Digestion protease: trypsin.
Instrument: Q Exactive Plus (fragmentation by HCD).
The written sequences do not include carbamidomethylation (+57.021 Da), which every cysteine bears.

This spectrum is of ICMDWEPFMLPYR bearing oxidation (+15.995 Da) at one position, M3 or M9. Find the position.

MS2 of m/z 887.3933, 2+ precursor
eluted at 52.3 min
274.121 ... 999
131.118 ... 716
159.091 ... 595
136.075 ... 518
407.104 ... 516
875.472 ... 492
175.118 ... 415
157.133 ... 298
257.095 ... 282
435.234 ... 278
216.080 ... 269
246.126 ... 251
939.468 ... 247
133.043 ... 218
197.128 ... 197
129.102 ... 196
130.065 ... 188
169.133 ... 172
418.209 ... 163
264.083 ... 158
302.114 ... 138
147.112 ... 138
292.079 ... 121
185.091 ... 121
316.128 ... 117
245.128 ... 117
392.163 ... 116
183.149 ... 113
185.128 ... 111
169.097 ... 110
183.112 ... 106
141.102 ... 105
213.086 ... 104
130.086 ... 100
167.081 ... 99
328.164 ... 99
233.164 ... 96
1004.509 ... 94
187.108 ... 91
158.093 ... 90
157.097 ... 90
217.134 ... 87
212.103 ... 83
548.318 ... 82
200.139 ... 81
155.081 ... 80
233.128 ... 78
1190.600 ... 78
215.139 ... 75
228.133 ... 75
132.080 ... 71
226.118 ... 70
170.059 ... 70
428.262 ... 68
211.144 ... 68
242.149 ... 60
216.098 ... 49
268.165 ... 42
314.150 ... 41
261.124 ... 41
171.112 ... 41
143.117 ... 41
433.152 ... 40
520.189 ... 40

Site: M9. Peptide: ICMDWEPFM[+15.9949]LPYR. Modification at M9 explains b4 at 520.189 and y7 at 939.468; modification at M3 does not.

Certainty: 95%
Peaks accounted for:
* 274.121 = b2
* 159.091 = Imm-W
* 136.075 = Imm-Y
* 407.104 = internal CMD
* 875.472 = y7-CH4SO
* 175.118 = y1
* 435.234 = y3
* 246.126 = a2
* 939.468 = y7
* 133.043 = Imm-C(cam)
* 418.209 = y3-NH3
* 392.163 = internal PFM[+15.9949]
* 158.093 = y1-NH3
* 548.318 = y4
* 1190.600 = y9-CH4SO
* 433.152 = internal MDW
* 520.189 = b4